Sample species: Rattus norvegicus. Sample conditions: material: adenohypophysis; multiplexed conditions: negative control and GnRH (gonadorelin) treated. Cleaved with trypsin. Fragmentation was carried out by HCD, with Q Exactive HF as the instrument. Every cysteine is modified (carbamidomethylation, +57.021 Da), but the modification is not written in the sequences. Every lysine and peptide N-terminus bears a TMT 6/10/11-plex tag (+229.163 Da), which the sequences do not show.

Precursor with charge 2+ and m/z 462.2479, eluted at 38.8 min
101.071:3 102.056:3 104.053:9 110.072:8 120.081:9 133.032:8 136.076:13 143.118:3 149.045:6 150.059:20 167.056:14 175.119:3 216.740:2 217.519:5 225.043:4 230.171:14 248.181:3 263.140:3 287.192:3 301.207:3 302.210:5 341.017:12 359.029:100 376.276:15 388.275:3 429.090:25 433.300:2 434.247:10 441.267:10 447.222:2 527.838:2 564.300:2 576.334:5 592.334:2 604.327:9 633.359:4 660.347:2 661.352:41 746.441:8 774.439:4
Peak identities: 104.053 -> M immonium, 136.076 -> Y immonium, 150.059 -> y1, 230.171 -> cleaved tag, 263.140 -> y2, 287.192 -> b1, 441.267 -> b3, 576.334 -> a4, 604.327 -> b4, 633.359 -> a5, 661.352 -> b5, 746.441 -> a6, 774.439 -> b6
Matches:
1) GPGYGIM (high, 95%)
Modifications: only the fixed ones; Formula: C39[13C]4H67N8[15N]O11S; Monoisotopic mass: 922.4785 Da; Bond coverage: 5 of 6; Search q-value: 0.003; Precursor neutral mass: 922.481 Da; Cleavage: one end was not made by the enzyme; Order not shown by the fragments: P2-G3